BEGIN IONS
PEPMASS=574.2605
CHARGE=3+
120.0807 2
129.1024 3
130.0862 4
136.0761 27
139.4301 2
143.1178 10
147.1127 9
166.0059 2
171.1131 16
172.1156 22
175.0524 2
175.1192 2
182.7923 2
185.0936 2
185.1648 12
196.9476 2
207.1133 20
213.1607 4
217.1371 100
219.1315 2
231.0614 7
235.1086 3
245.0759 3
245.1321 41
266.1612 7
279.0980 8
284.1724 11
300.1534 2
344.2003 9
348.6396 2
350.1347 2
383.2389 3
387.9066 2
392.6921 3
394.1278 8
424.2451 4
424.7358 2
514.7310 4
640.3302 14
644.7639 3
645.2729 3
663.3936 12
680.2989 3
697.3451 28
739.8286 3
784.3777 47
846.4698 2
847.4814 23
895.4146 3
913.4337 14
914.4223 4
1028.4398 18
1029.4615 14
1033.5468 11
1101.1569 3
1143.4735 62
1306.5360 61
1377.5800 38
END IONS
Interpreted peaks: y1 (147.1127), y2 (284.1724), y3 (383.2389), y5 (640.3302), y6 (697.3451), y7 (784.3777), y7++ (392.6921), y9 (1028.4398), y9++ (514.7310), y10 (1143.4735), y11 (1306.5360), y12 (1377.5800), b2 (245.1321), b3 (344.2003), y1-H2O (129.1024), y1-NH3 (130.0862), y2-H2O (266.1612), y8-H2O (895.4146), y11-H2O++ (644.7639), a2 (217.1371), int(VA-CO) (143.1178), int(VA) (171.1131), int(LV-CO) (185.1648), int(AY-CO) (207.1133), int(LV) (213.1607), int(DD) (231.0614), int(AY) (235.1086), int(DE) (245.0759), int(YD) (279.0980), int(AYD) (350.1347), int(YDD) (394.1278), imm(Y) (136.0761)
Sequences that fit:
1. MLVAYDDESGPC(cam)VHK - 0.99
Modified residues: carbamidomethylation on C12
Molecular formula: C73H113N19O25S2
Precursor error: +0.0 ppm
Share of listed intensity explained: 80%
Backbone bonds with an ion: 11 of 14
Source protein: Proteasome subunit alpha type (LOC113498313, A0A7E5W0F4)
Residues: 139-153
Protein's organism: Trichoplusia ni
Precursor neutral mass: 1719.760 Da
Order taken from the database: M1-L2, D7-E8, P11-C12

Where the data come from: Organisms in this study: Spodoptera frugiperda and Trichoplusia ni. Experimental condition: strain: High Five; material: cells; extract: tryptic peptides, high pH reversed-phase prefractionated; method: MaxQuant Andromeda peak list, HCD FTMS. The proteins had been digested by trypsin. The peak lists were processed by MaxQuant, which moves fragments of known charge to their 1+ m/z.